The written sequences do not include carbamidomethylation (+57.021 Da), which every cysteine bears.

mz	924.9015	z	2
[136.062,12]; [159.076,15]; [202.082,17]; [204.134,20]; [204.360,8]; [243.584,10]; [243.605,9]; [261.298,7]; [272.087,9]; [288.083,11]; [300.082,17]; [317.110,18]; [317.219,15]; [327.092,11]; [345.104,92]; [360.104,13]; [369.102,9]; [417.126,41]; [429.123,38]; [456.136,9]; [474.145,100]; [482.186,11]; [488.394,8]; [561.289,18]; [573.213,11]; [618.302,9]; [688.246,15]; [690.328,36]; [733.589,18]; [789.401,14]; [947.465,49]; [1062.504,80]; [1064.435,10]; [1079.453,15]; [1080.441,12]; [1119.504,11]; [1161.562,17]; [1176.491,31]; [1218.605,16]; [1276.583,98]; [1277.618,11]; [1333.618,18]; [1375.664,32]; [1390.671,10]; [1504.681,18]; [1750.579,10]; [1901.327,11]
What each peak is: 204.13 y2 | 317.22 y3 | 561.29 y5 | 690.33 y6 | 789.40 y7 | 947.47 y9 | 1062.50 y10 | 1161.56 y11 | 1276.58 y12 | 1375.66 y13 | 1504.68 y14 | 345.10 b3 | 474.15 b4 | 573.21 b5 | 688.25 b6 | 327.09 b3-H2O | 456.14 b4-H2O | 202.08 a2 | 317.11 a3 | 159.08 int(GT) | 360.10 int(DDE)
Peptide call: [+43.0058]-ADDEVDVDGTVEEDLGK
Probability: 0.99
PTMs: carbamylation on the N-terminus
Molecular formula: C74H117N19O36
Theoretical neutral mass: 1847.7909 Da
Mass error: -1.3 ppm
Bond coverage: 11 of 16
From protein: Endoplasmin (HSP90B1, P14625)
Protein's organism: Homo sapiens
Neutral mass: 1847.788 Da
Order not shown by the fragments: A1-D3, G9-T10, E13-D14, G16-K17

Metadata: The biological source of the sample is Homo sapiens. Digested with trypsin. Which fragmentation method? HCD.